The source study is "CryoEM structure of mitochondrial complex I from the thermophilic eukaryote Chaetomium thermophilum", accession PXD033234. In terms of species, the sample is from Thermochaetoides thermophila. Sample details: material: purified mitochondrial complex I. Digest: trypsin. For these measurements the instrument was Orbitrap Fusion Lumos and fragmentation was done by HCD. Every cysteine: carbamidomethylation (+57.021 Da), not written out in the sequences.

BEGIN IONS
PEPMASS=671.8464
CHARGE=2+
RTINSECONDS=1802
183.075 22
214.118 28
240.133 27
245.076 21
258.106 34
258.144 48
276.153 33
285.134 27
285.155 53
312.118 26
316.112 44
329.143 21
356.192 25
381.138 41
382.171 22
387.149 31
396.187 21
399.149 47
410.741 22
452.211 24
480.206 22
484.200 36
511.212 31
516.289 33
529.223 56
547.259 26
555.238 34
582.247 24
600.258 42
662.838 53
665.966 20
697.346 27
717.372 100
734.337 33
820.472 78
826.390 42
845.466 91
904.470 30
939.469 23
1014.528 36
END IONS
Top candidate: (pyro)-QAESVKAELQEK (99%)
Formula: C57H95N15O22 | Theoretical neutral mass: 1341.6776 Da | Intensity explained: 44% | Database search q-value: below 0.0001 | Protein: Cholesterol oxidase (CTHT_0027980, G0S7F7) | Protein's organism: Chaetomium thermophilum | Observed mass: 1341.678 Da
Peak labels:
b(2)+: 183.075
int QE: 258.106
y(2)-H2O+: 258.144
y(2)+: 276.153
b(3)+: 312.118
b(4)-H2O+: 381.138
b(4)+: 399.149
b(5)-H2O+: 480.206
y(9)++: 516.289
parent-H2O++: 662.838
b(7)+: 697.346
y(6)+: 717.372
b(8)+: 826.390
y(7)+: 845.466
b(9)+: 939.469